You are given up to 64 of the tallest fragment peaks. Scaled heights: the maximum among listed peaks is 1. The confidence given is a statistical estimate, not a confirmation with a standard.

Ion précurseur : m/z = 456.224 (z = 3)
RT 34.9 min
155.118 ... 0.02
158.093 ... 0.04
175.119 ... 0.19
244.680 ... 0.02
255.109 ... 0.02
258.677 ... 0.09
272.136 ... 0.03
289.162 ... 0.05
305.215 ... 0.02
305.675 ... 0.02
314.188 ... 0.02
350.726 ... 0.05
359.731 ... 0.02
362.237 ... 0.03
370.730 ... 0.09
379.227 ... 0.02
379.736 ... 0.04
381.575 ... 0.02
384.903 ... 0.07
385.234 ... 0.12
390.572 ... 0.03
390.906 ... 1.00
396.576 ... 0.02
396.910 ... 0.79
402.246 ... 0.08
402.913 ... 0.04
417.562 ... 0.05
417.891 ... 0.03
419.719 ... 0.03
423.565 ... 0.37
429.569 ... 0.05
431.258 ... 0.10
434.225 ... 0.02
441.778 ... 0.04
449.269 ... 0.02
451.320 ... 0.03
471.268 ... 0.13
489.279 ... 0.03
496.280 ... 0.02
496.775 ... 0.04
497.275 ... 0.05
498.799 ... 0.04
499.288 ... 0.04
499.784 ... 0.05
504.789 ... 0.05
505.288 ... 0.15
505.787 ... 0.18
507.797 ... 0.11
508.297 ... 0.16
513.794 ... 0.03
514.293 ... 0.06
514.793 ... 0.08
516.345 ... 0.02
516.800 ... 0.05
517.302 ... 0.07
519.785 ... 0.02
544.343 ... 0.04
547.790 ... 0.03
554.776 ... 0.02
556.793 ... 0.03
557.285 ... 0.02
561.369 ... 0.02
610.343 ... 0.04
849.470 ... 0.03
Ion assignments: y1-NH3+ (158.093); y1+ (175.119); y2-NH3+ (272.136); y2+ (289.162); cleaved tag (305.215); y5-H3PO4++ (314.188); b4-H3PO4++ (350.726); b1+ (362.237); y6-H3PO4++ (370.730); y3+ (402.246); y6++ (419.719); precursor-H3PO4+++ (423.565); b2-H3PO4+ (431.258); b5-H3PO4++ (434.225); y4-H3PO4+ (471.268); b3-H3PO4+ (544.343); b7-H3PO4++ (547.790)
Call: [TMTpro]-GS[Phospho]LRS[Phospho]LNR (prob. 99%)
Modified residues: a TMTpro tag on the N-terminus, phosphorylation on S2 and phosphorylation on S5
Elemental formula: C44[13C]7H94N16[15N]2O21P2
Matched intensity: 25%
Backbone bonds with an ion: 5 of 7
Measured neutral mass: 1365.650 Da
Order taken from the database: L3-S5

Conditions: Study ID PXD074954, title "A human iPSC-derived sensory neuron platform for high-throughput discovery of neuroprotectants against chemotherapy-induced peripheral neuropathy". organism=Homo sapiens. Conditions of this sample: run type: fraction series; extract: Fe-NTA phosphopeptide enrichment; fraction: 9. The protease used was trypsin. How were the spectra acquired? On Orbitrap Ascend, using HCD.